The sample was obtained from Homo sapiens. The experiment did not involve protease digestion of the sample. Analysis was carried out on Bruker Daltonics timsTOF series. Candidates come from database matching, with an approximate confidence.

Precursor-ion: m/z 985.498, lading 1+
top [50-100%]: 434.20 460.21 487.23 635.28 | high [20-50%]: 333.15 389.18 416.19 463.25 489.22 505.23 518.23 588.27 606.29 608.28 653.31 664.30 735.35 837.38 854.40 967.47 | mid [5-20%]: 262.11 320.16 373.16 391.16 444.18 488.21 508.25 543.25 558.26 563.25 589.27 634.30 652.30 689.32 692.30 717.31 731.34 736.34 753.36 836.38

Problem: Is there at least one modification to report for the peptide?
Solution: Nope.

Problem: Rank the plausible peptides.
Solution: AFNTAFTTL
Estimated confidence: secure
Also possible: none

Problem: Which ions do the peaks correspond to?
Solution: FN internal (262.11), TAF internal (320.16), b3 (333.15), b4-H2O (416.19), b4 (434.20), y4-H2O (463.25), b5-H2O (487.23), b5-NH3 (488.21), b5 (505.23), b6-H2O (634.30), b6-NH3 (635.28), b6 (652.30), b7-H2O (735.35), b7-H2O+i (736.34), b7 (753.36), b8-H2O (836.38), b8-NH3 (837.38), b8 (854.40)

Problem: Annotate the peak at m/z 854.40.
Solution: It is b8 at m/z 854.40: the first 8 residues (AFNTAFTT), charge 1+.

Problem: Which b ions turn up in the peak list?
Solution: b3, b4, b5, b6, b7 and b8.

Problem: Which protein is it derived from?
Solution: Amphoterin-induced protein 2 (AMIGO2, Q86SJ2), residues 395 to 403.